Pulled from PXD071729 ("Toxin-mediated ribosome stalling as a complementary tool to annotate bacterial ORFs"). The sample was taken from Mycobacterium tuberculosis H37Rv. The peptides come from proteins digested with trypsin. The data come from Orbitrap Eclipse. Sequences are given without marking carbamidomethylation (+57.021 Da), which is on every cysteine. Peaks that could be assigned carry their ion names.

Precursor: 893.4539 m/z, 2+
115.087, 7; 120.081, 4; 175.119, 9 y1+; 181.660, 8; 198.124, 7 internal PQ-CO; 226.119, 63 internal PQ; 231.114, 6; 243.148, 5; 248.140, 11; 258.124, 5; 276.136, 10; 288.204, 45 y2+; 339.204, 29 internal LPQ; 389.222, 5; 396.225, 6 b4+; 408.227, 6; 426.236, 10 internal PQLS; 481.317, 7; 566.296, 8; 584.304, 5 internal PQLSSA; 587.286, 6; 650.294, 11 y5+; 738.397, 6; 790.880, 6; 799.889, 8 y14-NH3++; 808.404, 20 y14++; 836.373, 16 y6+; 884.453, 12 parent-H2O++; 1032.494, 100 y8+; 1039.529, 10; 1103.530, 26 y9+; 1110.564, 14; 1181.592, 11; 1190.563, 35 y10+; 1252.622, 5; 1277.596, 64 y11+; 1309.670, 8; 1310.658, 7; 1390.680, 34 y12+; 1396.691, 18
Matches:
1. GLPQLSSAPVWCSDIR [confident, 99%]
Modified residues: only the fixed ones; Theoretical neutral mass: 1784.8880 Da; Backbone bonds with an ion: 10 of 15; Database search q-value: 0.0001; Precursor neutral mass: 1784.893 Da; Order taken from the database: G1-L2, P3-Q4, P9-V10, C12-D14